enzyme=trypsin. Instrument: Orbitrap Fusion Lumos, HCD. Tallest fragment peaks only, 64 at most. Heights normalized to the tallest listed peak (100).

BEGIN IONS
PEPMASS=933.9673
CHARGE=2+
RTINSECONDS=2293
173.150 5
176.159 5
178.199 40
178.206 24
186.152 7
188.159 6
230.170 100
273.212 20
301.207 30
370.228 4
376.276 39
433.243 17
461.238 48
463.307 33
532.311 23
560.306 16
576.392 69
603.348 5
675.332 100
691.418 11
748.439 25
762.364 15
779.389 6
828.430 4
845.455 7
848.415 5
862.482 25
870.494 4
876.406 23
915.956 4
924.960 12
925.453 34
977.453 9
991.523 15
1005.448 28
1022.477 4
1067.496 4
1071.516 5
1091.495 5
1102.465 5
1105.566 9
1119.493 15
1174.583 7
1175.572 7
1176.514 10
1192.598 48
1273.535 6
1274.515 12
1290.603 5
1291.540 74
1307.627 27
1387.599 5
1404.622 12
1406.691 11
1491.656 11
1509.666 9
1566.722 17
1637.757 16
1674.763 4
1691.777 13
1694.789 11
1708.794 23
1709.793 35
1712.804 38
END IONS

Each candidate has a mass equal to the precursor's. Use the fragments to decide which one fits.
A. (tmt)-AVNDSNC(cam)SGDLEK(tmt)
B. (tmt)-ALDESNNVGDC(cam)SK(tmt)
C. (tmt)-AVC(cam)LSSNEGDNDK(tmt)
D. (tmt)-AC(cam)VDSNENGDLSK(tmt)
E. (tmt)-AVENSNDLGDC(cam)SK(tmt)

D.

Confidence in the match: 99%
Fragment ions:
b4	675.332
tag ion	230.170
b10	1291.540
y3	576.392
b2	461.238
y9	1192.598
y1	376.276
parent-NH3++	925.453
y2	463.307
b1	301.207
b7	1005.448
y10	1307.627
y5	748.439
y6	862.482
b6	876.406
a3	532.311
a1	273.212
a2	433.243
y12	1566.722
b3	560.306
b5	762.364
b8	1119.493
y7	991.523
parent-H2O++	924.960
b11	1404.622
b10-NH3	1274.515
y4	691.418
b12	1491.656
y11	1406.691
b9	1176.514
y8	1105.566
a7	977.453
y9-NH3	1175.572
y6-NH3	845.455
y9-H2O	1174.583
b10-H2O	1273.535
b8-NH3	1102.465
a6	848.415
a8	1091.495
y10-NH3	1290.603
b11-NH3	1387.599